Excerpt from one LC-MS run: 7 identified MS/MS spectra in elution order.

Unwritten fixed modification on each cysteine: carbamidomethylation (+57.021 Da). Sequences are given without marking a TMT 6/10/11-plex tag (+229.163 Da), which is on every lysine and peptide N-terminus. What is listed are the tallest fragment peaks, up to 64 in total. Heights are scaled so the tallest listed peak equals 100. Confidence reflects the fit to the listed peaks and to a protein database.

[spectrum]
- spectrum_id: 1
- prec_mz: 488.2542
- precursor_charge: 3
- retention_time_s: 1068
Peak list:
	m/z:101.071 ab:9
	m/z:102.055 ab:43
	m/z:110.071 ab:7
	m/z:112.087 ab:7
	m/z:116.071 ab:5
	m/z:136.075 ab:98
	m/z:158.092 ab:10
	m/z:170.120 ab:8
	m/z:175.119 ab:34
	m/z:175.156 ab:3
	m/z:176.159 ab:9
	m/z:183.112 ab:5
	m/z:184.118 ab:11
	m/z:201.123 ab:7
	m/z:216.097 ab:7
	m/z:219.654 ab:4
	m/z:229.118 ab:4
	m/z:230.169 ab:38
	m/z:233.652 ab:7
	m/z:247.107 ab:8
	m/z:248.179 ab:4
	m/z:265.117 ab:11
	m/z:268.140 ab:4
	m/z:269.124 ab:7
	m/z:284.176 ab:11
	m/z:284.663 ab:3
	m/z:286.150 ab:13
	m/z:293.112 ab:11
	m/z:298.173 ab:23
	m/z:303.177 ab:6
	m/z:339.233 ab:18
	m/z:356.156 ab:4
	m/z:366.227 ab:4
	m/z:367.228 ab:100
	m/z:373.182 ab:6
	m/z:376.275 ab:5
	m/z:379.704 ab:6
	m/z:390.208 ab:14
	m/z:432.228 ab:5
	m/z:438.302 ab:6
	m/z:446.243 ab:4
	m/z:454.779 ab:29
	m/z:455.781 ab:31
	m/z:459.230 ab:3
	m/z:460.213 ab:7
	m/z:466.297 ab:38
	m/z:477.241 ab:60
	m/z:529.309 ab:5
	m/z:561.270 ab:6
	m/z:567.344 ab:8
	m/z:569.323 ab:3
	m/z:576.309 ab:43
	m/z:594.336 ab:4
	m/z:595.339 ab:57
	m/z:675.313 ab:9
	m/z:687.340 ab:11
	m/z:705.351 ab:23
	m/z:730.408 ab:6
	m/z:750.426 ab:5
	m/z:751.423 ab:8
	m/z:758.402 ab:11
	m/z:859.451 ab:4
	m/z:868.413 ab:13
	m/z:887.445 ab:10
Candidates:
1. HVEYEVSSQR: 99%
Fragment annotation: 101.07 Q immonium; 102.06 E immonium; 110.07 H immonium; 112.09 R-NH3 immonium; 136.08 Y immonium; 158.09 y1-NH3; 175.12 y1; 184.12 b1(2+); 201.12 internal VE-CO; 216.10 internal SQ; 229.12 internal VE; 230.17 tag ion; 233.65 b2(2+); 265.12 internal EY-CO; 286.15 y2-NH3; 293.11 internal EY; 298.17 b3(2+); 303.18 y2; 339.23 a1; 367.23 b1; 373.18 y3-NH3; 379.70 b4(2+); 390.21 y3; 438.30 a2; 459.23 y4-H2O; 460.21 y4-NH3; 466.30 b2; 477.24 y4; 567.34 a3; 576.31 y5; 595.34 b3; 687.34 y6-H2O; 705.35 y6; 730.41 a4; 758.40 b4; 859.45 a5; 868.41 y7; 887.45 b5

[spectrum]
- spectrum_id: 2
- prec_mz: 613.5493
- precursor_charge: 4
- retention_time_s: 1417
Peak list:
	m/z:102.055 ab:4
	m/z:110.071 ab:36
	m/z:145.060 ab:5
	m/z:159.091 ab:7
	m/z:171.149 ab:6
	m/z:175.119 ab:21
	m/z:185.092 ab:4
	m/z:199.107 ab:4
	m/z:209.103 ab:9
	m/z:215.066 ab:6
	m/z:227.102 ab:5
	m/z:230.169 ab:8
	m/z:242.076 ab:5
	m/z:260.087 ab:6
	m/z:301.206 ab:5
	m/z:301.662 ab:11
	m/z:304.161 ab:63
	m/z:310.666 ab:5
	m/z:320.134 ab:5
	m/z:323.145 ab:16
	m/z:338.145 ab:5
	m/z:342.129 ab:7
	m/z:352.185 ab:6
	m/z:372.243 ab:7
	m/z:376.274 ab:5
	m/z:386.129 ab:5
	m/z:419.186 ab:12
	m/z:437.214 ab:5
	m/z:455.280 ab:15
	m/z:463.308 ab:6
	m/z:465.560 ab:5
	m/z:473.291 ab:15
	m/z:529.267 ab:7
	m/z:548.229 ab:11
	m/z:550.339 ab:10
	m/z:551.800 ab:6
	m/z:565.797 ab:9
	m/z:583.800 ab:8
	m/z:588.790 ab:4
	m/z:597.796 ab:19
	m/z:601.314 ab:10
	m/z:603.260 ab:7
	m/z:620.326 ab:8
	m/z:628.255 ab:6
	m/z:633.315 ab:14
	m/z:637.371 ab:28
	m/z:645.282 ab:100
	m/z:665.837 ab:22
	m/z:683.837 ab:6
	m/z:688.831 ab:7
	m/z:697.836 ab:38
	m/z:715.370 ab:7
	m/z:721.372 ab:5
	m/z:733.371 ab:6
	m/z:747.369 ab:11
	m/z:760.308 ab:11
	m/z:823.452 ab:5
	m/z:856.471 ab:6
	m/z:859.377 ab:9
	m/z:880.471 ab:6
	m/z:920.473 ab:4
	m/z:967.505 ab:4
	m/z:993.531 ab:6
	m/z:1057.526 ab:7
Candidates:
1. AATM[+15.9949]TAAGHHAEVVVDPEDER: 99%
Fragment annotation: 102.06 E immonium; 110.07 H immonium; 175.12 y1; 199.11 internal PE-CO; 209.10 internal HA; 227.10 internal PE; 230.17 tag ion; 301.21 b1; 304.16 y2; 320.13 internal HAE-H2O; 323.15 y5(2+); 338.15 internal HAE; 342.13 internal DPE; 372.24 b2; 419.19 y3; 437.21 internal HAEV; 455.28 b3-H2O; 465.56 b12(3+); 473.29 b3; 529.27 b9(2+); 548.23 y4; 588.79 b10-H2O(2+); 597.80 b10(2+); 620.33 b4; 628.26 y5-NH3; 633.32 b11(2+); 645.28 y5; 688.83 b12-H2O(2+); 697.84 b12(2+); 721.37 b5; 747.37 b13(2+); 760.31 y6; 856.47 b8-CH4SO; 859.38 y7; 920.47 b8; 993.53 b9-CH4SO; 1057.53 b9

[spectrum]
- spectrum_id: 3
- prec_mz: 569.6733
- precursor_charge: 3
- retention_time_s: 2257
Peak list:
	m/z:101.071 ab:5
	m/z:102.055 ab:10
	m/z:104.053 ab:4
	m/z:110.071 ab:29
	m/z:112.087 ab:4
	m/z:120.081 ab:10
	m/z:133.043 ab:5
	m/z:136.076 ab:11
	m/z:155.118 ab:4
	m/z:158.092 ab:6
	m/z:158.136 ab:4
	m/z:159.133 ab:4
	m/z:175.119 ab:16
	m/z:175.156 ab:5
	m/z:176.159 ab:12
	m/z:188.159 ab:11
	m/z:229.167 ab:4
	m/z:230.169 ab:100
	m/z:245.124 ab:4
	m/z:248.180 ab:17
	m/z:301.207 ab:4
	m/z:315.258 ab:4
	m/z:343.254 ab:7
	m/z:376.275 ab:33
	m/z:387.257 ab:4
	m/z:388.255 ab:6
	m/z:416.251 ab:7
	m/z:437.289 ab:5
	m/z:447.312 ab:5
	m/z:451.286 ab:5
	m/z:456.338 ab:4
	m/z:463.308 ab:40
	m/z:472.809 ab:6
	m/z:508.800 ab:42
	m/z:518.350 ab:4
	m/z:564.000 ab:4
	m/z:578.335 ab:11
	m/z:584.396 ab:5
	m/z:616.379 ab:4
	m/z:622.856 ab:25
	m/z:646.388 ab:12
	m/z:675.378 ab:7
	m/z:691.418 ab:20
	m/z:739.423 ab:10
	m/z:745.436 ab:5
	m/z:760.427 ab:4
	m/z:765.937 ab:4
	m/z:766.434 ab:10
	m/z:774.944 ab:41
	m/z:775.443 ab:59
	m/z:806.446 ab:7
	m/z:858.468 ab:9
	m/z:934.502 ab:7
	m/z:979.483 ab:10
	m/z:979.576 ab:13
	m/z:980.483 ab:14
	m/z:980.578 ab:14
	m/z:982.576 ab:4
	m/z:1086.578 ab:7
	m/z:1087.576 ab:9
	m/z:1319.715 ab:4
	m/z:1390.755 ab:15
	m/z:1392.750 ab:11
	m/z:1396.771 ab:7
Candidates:
1. WKQDLDSK: 99%
Fragment annotation: 101.07 Q immonium; 230.17 tag ion; 376.28 y1; 387.26 b2(2+); 388.26 a1; 416.25 b1; 451.29 b3(2+); 463.31 y2; 508.80 b4(2+); 564.00 p-NH3(3+); 578.34 y3; 622.86 b6(2+); 646.39 y7(2+); 691.42 y4; 806.45 y5; 934.50 y6

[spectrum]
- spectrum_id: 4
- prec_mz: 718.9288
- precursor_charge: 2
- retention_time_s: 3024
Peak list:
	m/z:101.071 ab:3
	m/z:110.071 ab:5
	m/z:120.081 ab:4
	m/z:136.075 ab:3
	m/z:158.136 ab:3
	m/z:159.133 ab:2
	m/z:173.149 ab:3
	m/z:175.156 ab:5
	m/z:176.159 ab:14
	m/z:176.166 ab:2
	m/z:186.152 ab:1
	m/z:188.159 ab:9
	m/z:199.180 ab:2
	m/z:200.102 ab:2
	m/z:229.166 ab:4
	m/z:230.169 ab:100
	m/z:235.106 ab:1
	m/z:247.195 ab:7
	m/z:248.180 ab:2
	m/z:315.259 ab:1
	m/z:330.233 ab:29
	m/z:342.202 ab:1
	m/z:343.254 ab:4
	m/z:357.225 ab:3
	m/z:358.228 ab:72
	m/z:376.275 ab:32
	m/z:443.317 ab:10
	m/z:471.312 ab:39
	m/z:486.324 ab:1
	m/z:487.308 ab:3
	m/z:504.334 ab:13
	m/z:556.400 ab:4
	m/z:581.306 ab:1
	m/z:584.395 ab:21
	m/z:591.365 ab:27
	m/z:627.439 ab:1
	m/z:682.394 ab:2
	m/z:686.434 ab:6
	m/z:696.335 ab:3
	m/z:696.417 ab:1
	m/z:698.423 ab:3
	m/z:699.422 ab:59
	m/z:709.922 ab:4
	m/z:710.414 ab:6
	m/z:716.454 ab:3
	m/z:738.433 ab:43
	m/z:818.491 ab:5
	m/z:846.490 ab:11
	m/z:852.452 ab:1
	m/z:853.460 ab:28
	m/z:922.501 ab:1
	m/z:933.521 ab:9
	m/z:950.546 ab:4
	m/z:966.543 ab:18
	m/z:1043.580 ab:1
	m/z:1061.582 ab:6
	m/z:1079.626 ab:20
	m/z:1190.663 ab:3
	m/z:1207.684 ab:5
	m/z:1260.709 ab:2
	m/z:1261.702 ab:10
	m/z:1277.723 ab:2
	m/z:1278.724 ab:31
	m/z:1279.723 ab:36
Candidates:
1. QLLDFSQK: 99%
Fragment annotation: 101.07 Q immonium; 120.08 F immonium; 230.17 tag ion; 235.11 internal FS; 330.23 a1; 342.20 internal LLD; 358.23 b1; 376.28 y1; 443.32 a2; 471.31 b2; 486.32 y2-H2O; 487.31 y2-NH3; 504.33 y2; 556.40 a3; 584.40 b3; 591.37 y3; 682.39 b4-NH3; 699.42 b4; 709.92 p-H2O(2+); 710.41 p-NH3(2+); 738.43 y4; 818.49 a5; 846.49 b5; 853.46 y5; 933.52 b6; 966.54 y6; 1061.58 b7; 1079.63 y7

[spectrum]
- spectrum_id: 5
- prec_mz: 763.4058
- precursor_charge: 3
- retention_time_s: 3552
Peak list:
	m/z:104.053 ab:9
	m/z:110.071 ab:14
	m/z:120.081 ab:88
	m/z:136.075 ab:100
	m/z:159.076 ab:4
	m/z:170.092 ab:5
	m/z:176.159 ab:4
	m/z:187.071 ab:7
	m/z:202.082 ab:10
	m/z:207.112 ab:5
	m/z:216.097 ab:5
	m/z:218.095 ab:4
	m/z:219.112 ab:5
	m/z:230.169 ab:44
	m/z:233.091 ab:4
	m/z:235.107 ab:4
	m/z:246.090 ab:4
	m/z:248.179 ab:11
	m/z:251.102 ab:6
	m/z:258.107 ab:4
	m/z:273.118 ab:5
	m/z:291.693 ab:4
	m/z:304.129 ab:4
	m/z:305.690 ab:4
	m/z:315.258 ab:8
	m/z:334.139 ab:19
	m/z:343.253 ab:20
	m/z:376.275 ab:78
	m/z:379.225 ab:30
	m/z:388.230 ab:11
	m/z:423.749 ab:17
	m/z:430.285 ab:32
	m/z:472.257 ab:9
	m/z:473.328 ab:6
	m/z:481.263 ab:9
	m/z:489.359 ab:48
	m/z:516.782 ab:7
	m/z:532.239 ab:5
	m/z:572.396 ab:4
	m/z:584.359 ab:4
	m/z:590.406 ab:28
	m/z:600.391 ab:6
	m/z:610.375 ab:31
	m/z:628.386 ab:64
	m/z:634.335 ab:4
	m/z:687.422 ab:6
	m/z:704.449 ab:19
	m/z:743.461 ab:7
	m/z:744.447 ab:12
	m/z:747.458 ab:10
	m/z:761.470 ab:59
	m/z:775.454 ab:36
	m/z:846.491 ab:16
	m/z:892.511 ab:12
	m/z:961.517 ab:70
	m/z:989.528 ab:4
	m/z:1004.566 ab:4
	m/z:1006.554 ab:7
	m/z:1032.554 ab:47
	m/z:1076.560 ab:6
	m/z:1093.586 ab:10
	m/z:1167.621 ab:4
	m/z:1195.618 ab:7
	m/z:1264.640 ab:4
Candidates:
1. ISPTFADAYSNMGNTLK: 99%
Fragment annotation: 104.05 M immonium; 120.08 F immonium; 136.08 Y immonium; 159.08 internal AD-CO; 187.07 internal AD; 202.08 internal SN; 207.11 internal AY-CO; 216.10 internal NT; 218.10 internal NM-CO; 219.11 internal FA; 230.17 tag ion; 233.09 internal YS-H2O; 235.11 internal AY; 246.09 internal NM; 251.10 internal YS; 258.11 internal ADA; 273.12 internal GNT; 315.26 a1; 334.14 internal FAD; 343.25 b1; 376.28 y1; 430.29 b2; 489.36 y2; 532.24 internal PTFAD; 572.40 y3-H2O; 590.41 y3; 600.39 a4; 610.38 b4-H2O; 628.39 b4; 687.42 y4-NH3; 704.45 y4; 743.46 y5-H2O; 744.45 y5-NH3; 747.46 a5; 761.47 y5; 775.45 b5; 846.49 b6; 892.51 y6; 961.52 b7; 989.53 y7-NH3; 1004.57 a8; 1006.55 y7; 1032.55 b8; 1076.56 y8-NH3; 1093.59 y8; 1167.62 a9; 1195.62 b9; 1264.64 b10-H2O

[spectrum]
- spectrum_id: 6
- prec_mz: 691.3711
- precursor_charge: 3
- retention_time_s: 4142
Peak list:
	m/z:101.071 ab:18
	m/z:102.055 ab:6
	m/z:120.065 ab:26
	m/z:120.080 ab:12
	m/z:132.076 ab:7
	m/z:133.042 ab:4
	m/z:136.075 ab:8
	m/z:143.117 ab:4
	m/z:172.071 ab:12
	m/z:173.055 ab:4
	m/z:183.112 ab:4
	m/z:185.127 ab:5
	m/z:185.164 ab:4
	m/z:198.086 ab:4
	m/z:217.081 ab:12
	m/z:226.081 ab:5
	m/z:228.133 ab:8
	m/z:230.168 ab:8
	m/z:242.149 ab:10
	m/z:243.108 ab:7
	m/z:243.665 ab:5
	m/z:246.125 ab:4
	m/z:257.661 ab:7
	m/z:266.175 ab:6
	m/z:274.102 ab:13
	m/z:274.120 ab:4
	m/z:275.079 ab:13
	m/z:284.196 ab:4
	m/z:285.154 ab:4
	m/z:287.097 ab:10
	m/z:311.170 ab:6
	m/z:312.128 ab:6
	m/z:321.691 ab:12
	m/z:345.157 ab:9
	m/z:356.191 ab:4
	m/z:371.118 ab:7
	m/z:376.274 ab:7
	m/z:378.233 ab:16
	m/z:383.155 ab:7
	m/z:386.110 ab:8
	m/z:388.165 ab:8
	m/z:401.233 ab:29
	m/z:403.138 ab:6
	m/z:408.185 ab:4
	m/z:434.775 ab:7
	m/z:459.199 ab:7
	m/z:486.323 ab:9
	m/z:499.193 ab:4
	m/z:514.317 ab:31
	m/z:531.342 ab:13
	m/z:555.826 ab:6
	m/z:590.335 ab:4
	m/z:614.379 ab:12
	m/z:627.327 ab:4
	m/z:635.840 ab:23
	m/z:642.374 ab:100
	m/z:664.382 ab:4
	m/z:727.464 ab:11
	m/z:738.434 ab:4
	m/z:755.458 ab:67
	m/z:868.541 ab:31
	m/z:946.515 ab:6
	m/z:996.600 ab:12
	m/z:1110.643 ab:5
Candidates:
1. GNLQLLQNCLAVLNGDT: 99%
Fragment annotation: 101.07 Q immonium; 102.06 y1-H2O; 120.07 y1; 133.04 C(cam) immonium; 172.07 internal NG; 173.06 internal GD; 185.13 internal LA; 217.08 y2-H2O; 228.13 internal NL; 230.17 tag ion; 242.15 internal LQ; 243.11 internal QN; 246.13 internal CL-CO; 274.10 y3-H2O; 274.12 internal CL; 275.08 internal NC; 284.20 internal LAV; 285.15 internal LNG; 287.10 internal NGD; 345.16 internal CLA; 356.19 internal NLQ; 388.17 internal NCL; 401.23 b2; 403.14 internal QNC; 459.20 internal NCLA; 486.32 a3; 514.32 b3; 614.38 a4; 642.37 b4; 727.46 a5; 738.43 b5-NH3; 755.46 b5; 868.54 b6; 996.60 b7; 1110.64 b8

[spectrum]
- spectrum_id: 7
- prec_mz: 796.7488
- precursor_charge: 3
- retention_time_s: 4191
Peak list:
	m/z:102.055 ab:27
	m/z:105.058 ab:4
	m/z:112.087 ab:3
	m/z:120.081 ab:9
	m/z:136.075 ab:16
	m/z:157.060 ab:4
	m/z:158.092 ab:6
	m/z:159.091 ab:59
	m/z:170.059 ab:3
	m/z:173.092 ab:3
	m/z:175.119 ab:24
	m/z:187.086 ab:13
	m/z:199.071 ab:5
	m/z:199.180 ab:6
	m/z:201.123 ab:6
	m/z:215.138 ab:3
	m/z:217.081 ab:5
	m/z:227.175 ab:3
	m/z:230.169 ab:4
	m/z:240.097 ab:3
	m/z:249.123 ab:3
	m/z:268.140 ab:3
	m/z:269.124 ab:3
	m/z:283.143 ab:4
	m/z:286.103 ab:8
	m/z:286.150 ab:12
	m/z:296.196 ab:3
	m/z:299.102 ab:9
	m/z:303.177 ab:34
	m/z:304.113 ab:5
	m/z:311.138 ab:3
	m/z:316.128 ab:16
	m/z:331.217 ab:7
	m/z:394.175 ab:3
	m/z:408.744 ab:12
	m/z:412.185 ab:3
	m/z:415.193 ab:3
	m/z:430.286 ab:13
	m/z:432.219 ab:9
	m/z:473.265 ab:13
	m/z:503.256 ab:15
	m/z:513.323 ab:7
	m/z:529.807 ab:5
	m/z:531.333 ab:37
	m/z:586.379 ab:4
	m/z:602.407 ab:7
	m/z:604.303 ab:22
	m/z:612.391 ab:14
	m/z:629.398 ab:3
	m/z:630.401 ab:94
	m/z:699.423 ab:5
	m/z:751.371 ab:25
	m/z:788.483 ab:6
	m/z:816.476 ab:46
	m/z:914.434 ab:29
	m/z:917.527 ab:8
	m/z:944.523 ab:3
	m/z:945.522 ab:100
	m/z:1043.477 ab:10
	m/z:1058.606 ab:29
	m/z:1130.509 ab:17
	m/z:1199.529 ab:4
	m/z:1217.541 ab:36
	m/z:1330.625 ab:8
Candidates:
1. TVTVWELISSEYFTAEQR: 99%
Fragment annotation: 102.06 E immonium; 112.09 R-NH3 immonium; 120.08 F immonium; 136.08 Y immonium; 158.09 y1-NH3; 159.09 W immonium; 173.09 internal TA; 175.12 y1; 199.07 internal SE-H2O; 199.18 internal LI-CO; 201.12 internal VT; 217.08 internal SE; 227.18 internal LI; 230.17 tag ion; 249.12 internal FT; 283.14 internal YF-CO; 286.10 internal SSE-H2O; 286.15 y2-NH3; 303.18 y2; 304.11 internal SSE; 311.14 internal YF; 316.13 internal WE; 331.22 b1; 394.18 internal YFT-H2O; 412.19 internal YFT; 415.19 y3-NH3; 430.29 b2; 432.22 y3; 503.26 y4; 513.32 b3-H2O; 531.33 b3; 602.41 a4; 604.30 y5; 612.39 b4-H2O; 630.40 b4; 751.37 y6; 788.48 a5; 816.48 b5; 914.43 y7; 917.53 a6; 945.52 b6; 1043.48 y8; 1058.61 b7; 1130.51 y9; 1199.53 y10-H2O; 1217.54 y10; 1330.63 y11

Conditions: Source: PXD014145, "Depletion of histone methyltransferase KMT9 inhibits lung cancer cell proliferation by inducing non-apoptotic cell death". Sample species: Homo sapiens. Sample conditions: strain: A549; material: cells; time: 3 days after transfection; medium: DMEM with 10% fetal calf serum; mixed conditions: siControl and siKMT9alpha knock-down, 4 replicates each. Digestion was done with trypsin. The spectra come from Q Exactive, and fragmentation was by HCD.